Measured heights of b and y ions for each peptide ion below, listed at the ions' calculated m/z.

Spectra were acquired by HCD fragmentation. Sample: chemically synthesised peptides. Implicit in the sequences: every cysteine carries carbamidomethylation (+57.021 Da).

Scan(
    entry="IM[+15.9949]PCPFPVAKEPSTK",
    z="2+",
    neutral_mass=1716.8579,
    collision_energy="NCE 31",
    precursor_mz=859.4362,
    MZ=np.array([147.113, 248.160, 261.127, 335.193, 432.245, 478.774, 518.210, 552.308, 561.288, 600.835, 680.850, 689.383, 729.376, 760.420, 786.383, 802.894, 956.541, 958.453, 1103.609, 1200.662, 1286.627, 1360.693, 1457.746]),
    i=np.array([3.0, 4.0, 33.0, 1.0, 26.0, 10.0, 6.0, 2.0, 5.0, 17.0, 17.0, 6.0, 100.0, 12.0, 2.0, 9.0, 45.0, 1.0, 4.0, 69.0, 3.0, 3.0, 52.0]),
    label=["y1", "y2", "b2", "y3", "y4", "y9 2+", "b4", "y10 2+", "y5", "y11 2+", "y12 2+", "y6", "y13 2+", "y7", "b14 2+", "y14 2+", "y9", "b8", "y10", "y11", "b11", "y12", "y13"]
)

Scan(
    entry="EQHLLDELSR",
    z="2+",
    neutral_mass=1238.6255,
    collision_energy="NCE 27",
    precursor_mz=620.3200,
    MZ=np.array([175.119, 258.108, 262.151, 375.235, 395.167, 491.769, 504.278, 508.251, 555.799, 619.305, 621.336, 732.389, 736.362, 845.473, 865.405, 978.489, 982.532, 1065.521]),
    i=np.array([4.0, 7.0, 4.0, 5.0, 25.0, 100.0, 15.0, 15.0, 7.0, 30.0, 6.0, 56.0, 4.0, 39.0, 2.0, 1.0, 25.0, 1.0]),
    label=["y1", "b2", "y2", "y3", "b3", "y8 2+", "y4", "b4", "y9 2+", "y5", "b5", "y6", "b6", "y7", "b7", "b8", "y8", "b9"]
)

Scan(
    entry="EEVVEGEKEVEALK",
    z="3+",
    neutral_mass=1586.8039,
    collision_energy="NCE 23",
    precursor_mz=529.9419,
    MZ=np.array([147.113, 259.092, 331.234, 408.745, 460.277, 501.777, 559.345, 566.298, 615.832, 665.367, 688.388]),
    i=np.array([2.0, 6.0, 2.0, 3.0, 4.0, 46.0, 2.0, 100.0, 93.0, 46.0, 2.0]),
    label=["y1", "b2", "y3", "y7 2+", "y4", "y9 2+", "y5", "y10 2+", "y11 2+", "y12 2+", "y6"]
)

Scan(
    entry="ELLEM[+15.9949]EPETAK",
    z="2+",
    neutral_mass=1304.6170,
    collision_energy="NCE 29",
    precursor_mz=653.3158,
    MZ=np.array([147.113, 218.150, 243.134, 319.198, 356.218, 411.189, 448.240, 475.710, 485.261, 532.252, 545.293, 588.794, 674.336, 761.339, 821.371, 950.414, 1063.498]),
    i=np.array([12.0, 13.0, 95.0, 24.0, 10.0, 8.0, 5.0, 9.0, 4.0, 28.0, 100.0, 3.0, 38.0, 3.0, 73.0, 74.0, 44.0]),
    label=["y1", "y2", "b2", "y3", "b3", "y7 2+", "y4", "y8 2+", "b4", "y9 2+", "y5", "y10 2+", "y6", "b6", "y7", "y8", "y9"]
)